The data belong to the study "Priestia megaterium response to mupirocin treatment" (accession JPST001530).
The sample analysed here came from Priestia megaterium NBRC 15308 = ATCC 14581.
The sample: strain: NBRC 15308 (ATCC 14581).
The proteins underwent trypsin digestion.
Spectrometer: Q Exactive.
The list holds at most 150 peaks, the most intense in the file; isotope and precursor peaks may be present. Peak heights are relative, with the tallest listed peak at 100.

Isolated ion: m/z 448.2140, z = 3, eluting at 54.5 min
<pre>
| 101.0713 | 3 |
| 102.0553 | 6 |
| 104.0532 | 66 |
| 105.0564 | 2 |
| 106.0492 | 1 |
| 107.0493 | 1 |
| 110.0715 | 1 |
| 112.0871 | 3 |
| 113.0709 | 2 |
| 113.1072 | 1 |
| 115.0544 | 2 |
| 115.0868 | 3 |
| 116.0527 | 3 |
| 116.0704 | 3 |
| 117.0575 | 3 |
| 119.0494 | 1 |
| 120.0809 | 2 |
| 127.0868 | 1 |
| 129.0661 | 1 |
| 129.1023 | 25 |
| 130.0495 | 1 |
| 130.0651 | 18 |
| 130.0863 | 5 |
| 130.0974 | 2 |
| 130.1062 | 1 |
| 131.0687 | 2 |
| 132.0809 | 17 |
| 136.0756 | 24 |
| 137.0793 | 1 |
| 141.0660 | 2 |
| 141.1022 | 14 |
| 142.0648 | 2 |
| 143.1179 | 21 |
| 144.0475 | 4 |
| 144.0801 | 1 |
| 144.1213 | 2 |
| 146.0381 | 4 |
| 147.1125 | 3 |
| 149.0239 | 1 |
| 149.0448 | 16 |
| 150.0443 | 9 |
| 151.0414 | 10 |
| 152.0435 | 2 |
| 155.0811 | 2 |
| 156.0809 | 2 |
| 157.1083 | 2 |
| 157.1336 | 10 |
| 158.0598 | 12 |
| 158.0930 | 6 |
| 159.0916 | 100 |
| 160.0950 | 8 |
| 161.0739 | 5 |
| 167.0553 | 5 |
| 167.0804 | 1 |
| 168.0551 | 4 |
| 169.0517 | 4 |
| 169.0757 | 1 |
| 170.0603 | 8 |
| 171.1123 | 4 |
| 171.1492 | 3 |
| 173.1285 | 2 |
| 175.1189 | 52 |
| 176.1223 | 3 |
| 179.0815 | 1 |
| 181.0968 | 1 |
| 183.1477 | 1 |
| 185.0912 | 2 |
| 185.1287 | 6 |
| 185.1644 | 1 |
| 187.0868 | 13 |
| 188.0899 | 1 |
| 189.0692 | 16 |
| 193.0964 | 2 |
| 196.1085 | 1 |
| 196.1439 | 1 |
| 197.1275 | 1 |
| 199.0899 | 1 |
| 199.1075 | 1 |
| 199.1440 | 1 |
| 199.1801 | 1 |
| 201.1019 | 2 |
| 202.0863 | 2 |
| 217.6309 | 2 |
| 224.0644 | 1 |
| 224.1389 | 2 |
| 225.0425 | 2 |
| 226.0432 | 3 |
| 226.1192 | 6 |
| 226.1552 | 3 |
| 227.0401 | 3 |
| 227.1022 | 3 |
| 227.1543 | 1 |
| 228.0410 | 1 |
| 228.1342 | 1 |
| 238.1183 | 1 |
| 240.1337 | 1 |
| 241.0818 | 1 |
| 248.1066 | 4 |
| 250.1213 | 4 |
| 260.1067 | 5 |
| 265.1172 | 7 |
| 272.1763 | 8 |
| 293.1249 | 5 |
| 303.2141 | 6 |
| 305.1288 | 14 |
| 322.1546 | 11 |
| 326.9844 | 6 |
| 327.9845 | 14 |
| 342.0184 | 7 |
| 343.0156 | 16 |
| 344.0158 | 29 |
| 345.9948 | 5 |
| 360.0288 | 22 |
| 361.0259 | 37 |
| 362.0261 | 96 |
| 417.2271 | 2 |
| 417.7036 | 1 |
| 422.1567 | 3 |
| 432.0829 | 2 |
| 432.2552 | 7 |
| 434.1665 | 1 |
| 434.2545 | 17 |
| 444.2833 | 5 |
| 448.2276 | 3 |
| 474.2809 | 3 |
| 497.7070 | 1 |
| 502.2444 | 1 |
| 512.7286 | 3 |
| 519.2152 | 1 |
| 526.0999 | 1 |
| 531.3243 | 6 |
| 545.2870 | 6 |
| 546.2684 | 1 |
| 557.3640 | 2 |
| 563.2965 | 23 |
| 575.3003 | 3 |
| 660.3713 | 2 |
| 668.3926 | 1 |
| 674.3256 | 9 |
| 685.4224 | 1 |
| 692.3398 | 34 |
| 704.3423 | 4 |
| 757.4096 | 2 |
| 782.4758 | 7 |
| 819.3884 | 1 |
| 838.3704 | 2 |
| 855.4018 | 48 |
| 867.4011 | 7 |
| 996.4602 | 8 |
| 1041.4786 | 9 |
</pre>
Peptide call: MGLWYEEMKR (confidence 99%)
Modifications: none; Elemental formula: C60H91N15O16S2; Mass error: -0.6 ppm; Intensity explained: 43%; Backbone bonds with an ion: 8 of 9; From protein: Adenylosuccinate lyase (purB, A0A0B6ANR6); Measured neutral mass: 1341.620 Da; Residues whose order the peaks leave open: M1-G2
Labelled peaks: 102.0553 immonium E, 104.0532 immonium M, 105.0564 immonium M iso1, 112.0871 immonium R-NH3, 136.0756 immonium Y, 137.0793 immonium Y iso1, 143.1179 int(GL-CO), 144.1213 int(GL-CO) iso1, 157.1083 y1-H2O, 158.0930 y1-NH3, 159.0916 immonium W, 160.0950 immonium W iso1, 161.0739 a2, 171.1123 int(GL), 175.1189 y1, 176.1223 y1 iso1, 189.0692 b2, 217.6309 y3^2, 303.2141 y2, 417.2271 y3-NH3, 422.1567 int(YEE), 434.2545 y3, 512.7286 y7-NH3^2, 545.2870 y4-H2O, 546.2684 y4-NH3, 563.2965 y4, 674.3256 y5-H2O, 692.3398 y5, 838.3704 y6-NH3, 855.4018 y6, 1041.4786 y7